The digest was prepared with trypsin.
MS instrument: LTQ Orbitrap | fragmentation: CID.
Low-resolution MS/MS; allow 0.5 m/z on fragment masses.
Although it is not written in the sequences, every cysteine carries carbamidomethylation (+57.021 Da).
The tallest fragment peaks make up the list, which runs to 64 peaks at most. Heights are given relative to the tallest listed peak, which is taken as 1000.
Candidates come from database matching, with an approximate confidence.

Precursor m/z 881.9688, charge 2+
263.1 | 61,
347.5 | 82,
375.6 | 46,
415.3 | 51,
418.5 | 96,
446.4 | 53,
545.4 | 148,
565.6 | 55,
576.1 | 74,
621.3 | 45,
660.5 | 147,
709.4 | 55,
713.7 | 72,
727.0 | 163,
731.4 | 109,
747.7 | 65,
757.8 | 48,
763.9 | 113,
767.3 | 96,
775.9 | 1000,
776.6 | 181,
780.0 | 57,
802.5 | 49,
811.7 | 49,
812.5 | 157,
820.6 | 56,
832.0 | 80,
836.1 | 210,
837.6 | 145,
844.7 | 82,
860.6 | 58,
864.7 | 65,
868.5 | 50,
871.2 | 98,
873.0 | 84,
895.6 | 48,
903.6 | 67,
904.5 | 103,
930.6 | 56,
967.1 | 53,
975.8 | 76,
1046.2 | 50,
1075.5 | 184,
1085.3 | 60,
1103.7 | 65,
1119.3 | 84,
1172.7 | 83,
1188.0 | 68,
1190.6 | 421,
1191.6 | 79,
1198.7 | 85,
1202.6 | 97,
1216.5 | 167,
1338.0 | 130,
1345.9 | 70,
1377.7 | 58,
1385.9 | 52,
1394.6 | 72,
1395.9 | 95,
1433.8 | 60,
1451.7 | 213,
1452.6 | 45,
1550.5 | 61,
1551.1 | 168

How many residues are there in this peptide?
Length: 18 residues.

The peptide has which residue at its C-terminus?
Lysine, written K.

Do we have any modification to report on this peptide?
None to report.

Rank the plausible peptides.
IVVGGFDGDTAALEALSK
Confidence: 0.99

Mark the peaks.
347.5 y3, 418.5 y4, 545.4 a6, 660.5 y6, 731.4 y7, 775.9 y16++, 802.5 y8, 860.6 b9, 873.0 prec-H2O++, 903.6 y9, 1075.5 y11, 1103.7 b12, 1172.7 y12-H2O, 1190.6 y12, 1191.6 y12 M+1, 1198.7 b13-H2O, 1216.5 b13, 1345.9 b14, 1377.7 y14-NH3, 1394.6 y14, 1433.8 y15-H2O, 1451.7 y15, 1452.6 y15 M+1

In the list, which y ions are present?
y3, y4, y6, y7, y8, y9, y11, y12, y14, y15 and y16.

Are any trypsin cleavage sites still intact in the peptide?
It has none.

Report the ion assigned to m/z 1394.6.
Peak at m/z 1394.6, assigned y14: the last 14 residues (GFDGDTAALEALSK), charge 1+.

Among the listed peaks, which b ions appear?
b9, b12, b13 and b14.